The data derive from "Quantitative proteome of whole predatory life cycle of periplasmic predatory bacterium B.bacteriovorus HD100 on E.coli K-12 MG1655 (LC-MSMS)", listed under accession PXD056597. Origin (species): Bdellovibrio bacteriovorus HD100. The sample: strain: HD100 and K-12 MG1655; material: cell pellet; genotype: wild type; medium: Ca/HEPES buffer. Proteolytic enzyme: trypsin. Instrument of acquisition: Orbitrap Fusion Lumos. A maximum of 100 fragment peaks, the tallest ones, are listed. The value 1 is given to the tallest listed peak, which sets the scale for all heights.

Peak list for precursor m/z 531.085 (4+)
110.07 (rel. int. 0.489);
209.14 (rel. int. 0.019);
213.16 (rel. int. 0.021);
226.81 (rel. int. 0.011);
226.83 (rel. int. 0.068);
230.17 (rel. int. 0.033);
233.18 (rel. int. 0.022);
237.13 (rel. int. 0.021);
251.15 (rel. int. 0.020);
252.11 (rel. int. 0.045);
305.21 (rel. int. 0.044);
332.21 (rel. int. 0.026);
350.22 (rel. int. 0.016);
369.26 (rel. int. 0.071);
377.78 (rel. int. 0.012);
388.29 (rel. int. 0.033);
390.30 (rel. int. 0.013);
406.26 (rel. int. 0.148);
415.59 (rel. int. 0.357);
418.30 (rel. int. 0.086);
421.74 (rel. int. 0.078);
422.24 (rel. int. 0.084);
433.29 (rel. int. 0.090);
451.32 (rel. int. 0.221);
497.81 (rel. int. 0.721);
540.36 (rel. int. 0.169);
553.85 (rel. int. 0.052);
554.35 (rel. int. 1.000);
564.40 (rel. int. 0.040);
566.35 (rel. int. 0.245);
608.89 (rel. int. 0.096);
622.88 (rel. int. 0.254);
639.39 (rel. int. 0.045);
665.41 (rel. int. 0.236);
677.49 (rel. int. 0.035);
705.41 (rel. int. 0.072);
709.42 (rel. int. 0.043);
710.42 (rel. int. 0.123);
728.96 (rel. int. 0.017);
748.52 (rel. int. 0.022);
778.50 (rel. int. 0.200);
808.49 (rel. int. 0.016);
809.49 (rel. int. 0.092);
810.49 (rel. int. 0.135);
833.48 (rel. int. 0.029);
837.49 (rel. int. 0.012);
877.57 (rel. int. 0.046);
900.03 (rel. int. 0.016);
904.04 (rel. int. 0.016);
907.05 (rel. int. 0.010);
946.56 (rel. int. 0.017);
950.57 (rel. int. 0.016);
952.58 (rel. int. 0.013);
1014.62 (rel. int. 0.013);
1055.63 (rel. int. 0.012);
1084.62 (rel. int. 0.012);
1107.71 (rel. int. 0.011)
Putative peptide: [TMTpro]-K[TMTpro]QEIHVLVDK[TMTpro]
Posterior probability: 60%
Not ruled out: [TMTpro]-K[TMTpro]QEIHVIVDK[TMTpro], 35%
Fragment ions under the best match: immonium H (110.07), internal HV-CO (209.14), internal VL (213.16), internal HV (237.13), internal IH (251.15), intact tag (305.21), internal IHV (350.22), b1++ (369.26), b5+++ (415.59), b2++ (433.29), y1 (451.32), b3++ (497.81), b4++ (554.35), y2 (566.35), b5++ (622.88), y3 (665.41), b7++ (728.96), y4 (778.50), y5 (877.57), y6 (1014.62), b4 (1107.71)